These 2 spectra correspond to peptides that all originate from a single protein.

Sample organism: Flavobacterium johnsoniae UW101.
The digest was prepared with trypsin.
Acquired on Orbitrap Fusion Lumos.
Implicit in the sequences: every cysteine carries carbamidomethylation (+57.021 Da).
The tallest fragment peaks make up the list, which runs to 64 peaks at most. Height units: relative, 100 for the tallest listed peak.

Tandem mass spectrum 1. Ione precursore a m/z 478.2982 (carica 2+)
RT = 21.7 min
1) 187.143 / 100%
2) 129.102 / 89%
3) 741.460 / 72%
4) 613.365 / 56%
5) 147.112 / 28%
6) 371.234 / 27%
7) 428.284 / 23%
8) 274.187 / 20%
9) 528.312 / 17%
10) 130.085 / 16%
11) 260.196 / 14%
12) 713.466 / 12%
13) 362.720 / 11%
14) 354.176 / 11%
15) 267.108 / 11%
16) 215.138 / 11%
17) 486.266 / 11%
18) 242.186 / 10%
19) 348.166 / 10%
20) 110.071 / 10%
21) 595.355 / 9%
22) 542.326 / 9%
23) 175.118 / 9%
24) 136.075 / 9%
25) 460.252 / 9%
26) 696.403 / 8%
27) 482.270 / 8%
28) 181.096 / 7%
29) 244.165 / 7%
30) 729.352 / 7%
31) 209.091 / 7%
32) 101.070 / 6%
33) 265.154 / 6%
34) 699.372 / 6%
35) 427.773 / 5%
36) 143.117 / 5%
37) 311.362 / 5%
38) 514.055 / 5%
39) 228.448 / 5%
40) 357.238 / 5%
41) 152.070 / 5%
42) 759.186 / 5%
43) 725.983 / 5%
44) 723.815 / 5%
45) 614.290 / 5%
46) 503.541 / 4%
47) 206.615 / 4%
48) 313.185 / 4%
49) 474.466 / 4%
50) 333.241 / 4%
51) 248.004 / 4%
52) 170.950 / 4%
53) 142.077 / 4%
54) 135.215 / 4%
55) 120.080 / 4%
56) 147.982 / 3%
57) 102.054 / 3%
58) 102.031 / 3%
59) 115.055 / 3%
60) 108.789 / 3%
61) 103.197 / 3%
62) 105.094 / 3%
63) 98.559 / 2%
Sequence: TLKANPALK [0.99]
Ion assignments: [(187.143, "a2"), (129.102, "y1-H2O"), (741.460, "y7"), (613.365, "y6"), (147.112, "y1"), (371.234, "y7++"), (428.284, "y4"), (528.312, "b5"), (130.085, "y1-NH3"), (260.196, "y2"), (362.720, "y7-NH3++"), (354.176, "internal-ANPA"), (215.138, "b2"), (242.186, "y2-H2O"), (542.326, "y5"), (696.403, "b7"), (427.773, "y8++"), (313.185, "b6++")]

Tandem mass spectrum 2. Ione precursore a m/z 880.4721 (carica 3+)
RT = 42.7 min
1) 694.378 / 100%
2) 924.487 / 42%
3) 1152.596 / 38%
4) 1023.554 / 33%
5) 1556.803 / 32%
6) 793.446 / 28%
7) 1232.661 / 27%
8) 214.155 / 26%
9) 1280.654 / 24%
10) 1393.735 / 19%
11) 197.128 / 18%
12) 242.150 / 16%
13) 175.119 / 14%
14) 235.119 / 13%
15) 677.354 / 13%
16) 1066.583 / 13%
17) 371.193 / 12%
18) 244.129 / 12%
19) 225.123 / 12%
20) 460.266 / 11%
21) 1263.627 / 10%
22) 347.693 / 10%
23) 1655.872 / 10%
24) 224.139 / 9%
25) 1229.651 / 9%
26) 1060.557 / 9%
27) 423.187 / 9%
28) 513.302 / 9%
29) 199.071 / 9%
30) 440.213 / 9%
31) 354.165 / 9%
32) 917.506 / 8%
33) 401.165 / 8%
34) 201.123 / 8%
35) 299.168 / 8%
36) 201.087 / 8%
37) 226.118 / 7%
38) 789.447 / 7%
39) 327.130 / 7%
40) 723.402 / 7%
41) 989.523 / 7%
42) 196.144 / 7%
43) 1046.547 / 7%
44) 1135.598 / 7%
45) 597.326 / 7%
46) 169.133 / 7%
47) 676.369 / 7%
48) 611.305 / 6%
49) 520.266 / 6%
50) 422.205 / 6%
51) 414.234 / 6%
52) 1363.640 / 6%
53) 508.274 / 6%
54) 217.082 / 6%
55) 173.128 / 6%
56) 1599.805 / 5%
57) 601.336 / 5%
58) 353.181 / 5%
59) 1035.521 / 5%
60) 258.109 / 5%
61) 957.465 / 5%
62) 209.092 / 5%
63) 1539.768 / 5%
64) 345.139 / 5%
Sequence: QLESIGLDKVYLQEVMVPHWVR [0.99]
Ion assignments: [(694.378, "y5"), (924.487, "y7"), (1152.596, "y9"), (1023.554, "y8"), (1556.803, "y12"), (793.446, "y6"), (214.155, "a2"), (1280.654, "y10"), (1393.735, "y11"), (197.128, "internal-VP"), (242.150, "b2"), (175.119, "y1"), (235.119, "internal-PH"), (677.354, "y5-NH3"), (1066.583, "b10-NH3"), (371.193, "b3"), (244.129, "internal-DK"), (225.123, "b2-NH3"), (460.266, "y3"), (1263.627, "y10-NH3"), (347.693, "y5++"), (1655.872, "y13"), (224.139, "b2-H2O"), (1229.651, "b11-NH3"), (199.071, "internal-ES-H2O"), (440.213, "b4-H2O"), (354.165, "b3-NH3"), (201.123, "internal-SI"), (299.168, "y4++"), (723.402, "b7-H2O"), (597.326, "y4"), (169.133, "internal-VP-CO"), (611.305, "b6-NH3"), (520.266, "internal-VPHW"), (414.234, "internal-GLDK"), (217.082, "internal-ES"), (173.128, "internal-SI-CO"), (353.181, "b3-H2O"), (258.109, "internal-QE"), (1539.768, "y12-NH3")]
Further peaks fit a co-eluting peptide: TNEAIDKNAIHNFIATLEVSDAVR (3+), giving b3 345.139, b9 957.465, y9 989.523, y10 1060.557

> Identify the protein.
Carboxypeptidase Q (Fjoh_3518, A5FE42).

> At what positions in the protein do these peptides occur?
QLESIGLDKVYLQEVMVPHWVR (71-92), TLKANPALK (235-243).

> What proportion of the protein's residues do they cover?
They cover 31 of 463 residues (7%).